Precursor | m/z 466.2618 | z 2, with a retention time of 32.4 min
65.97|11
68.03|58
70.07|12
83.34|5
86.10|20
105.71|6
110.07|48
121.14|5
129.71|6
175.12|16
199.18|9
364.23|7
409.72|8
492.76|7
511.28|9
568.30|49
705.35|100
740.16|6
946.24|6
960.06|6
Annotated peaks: 175.12 y1 +R | 511.28 y5 | 568.30 y6 +G | 705.35 y7 +H | 409.72 y8^2+ +L | 364.23 b3 +ILH | 199.18 a2 | 86.10 imm L/I | 110.07 imm H
Shortlist:
1. ILHGGAAHR, probability 90%
Modifications: none
Monoisotopic mass: 930.5148 Da
Error: -6.2 ppm
Intensity explained: 68%
Cleavages seen: 5 of 8
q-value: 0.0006
Neutral mass: 930.509 Da
Stretches of unproven order: G5-H8

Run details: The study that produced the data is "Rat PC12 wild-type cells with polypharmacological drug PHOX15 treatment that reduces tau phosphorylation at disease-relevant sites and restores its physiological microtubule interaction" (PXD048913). Sampled organism(s): Rattus norvegicus. The study tests whether the 2-phenyloxazole compound PHOX15, which inhibits tau aggregation and the tau kinases GSK3β and Cdk5, changes protein levels and phosphorylation in neuronal cells. Neuronally differentiated rat PC12 cells were treated with PHOX15 or DMSO carrier and analysed by label-free proteomics and TiO2-enriched phosphoproteomics. Peptides were generated by digestion with trypsin. The instrument was Q Exactive.